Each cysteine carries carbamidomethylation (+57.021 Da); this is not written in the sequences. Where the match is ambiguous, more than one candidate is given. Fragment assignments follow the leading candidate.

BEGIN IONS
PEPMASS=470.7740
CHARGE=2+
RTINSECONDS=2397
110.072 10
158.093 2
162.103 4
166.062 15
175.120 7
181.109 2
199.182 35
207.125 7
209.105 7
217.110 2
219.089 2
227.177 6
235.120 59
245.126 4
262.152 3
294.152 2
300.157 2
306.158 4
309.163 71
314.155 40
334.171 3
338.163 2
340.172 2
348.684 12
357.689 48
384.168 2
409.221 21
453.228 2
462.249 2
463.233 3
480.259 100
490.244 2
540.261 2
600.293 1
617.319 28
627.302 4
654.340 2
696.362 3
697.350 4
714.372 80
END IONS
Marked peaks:
y1: 175.120
y2: 262.152
y3: 409.221
y4: 480.259
y5: 617.319
y5^2+: 309.163
y6: 714.372
y6^2+: 357.689
b2: 227.177
y1-17: 158.093
y2-17: 245.126
y4-18: 462.249
y4-17: 463.233
y5-17: 600.293
y5-18^2+: 300.157
y6-18: 696.362
y6-17: 697.350
y6-18^2+: 348.684
a2: 199.182
HA-28 internal: 181.109
PH-28 internal: 207.125
HA internal: 209.105
PH internal: 235.120
PHA internal: 306.158
PHAF internal: 453.228
PHAFS internal: 540.261
imm H: 110.072
Putative peptide: LLPHAFSR
Posterior probability: 99%
Alternative assignments: none
Modified residues: none
Calculated mass: 939.5290 Da
Error: +4.7 ppm
Matched intensity: 87%
Observed mass: 939.533 Da

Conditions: Species: Homo sapiens. Ion dissociation was performed by HCD.